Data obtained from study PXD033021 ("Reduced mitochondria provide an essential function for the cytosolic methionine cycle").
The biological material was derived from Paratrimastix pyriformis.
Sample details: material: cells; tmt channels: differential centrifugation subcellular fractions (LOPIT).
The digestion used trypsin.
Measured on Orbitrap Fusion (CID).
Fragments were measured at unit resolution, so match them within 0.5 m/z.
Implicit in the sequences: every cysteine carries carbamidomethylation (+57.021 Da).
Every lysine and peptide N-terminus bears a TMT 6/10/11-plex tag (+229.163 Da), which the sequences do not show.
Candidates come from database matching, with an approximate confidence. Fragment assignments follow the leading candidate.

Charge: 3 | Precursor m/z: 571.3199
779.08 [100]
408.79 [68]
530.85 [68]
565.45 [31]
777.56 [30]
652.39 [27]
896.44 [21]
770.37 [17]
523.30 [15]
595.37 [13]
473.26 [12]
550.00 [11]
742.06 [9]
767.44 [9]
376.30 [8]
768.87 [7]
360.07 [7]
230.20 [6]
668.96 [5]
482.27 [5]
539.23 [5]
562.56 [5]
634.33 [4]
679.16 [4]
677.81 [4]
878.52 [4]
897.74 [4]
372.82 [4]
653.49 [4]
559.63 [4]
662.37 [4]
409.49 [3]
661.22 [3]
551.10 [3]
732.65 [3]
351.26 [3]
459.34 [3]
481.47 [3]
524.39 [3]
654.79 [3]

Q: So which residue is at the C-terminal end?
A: K, that is, lysine.

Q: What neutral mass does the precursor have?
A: Mass (neutral) 1710.938 Da, computed as (m/z − 1.00728) × 3.

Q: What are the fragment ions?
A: {"351.26": "b2 2+", "376.30": "y1", "408.79": "b3 2+", "473.26": "b4 2+", "523.30": "y2", "524.39": "y2 M+1", "530.85": "b5 2+", "565.45": "prec-H2O 3+", "595.37": "b6 2+", "634.33": "y3-H2O", "652.39": "y3", "653.49": "y3 M+1", "668.96": "b7 2+", "767.44": "y4", "896.44": "y5"}

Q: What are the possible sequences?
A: KNDEDEFK (prob. 99%)

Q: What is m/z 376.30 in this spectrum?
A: m/z 376.30 is assigned as y1, that is, the last residue (K), charge 1+.

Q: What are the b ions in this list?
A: b2, b3, b4, b5, b6 and b7.

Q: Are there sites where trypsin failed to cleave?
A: The missed-cleavage count is 1, with no cut after K1.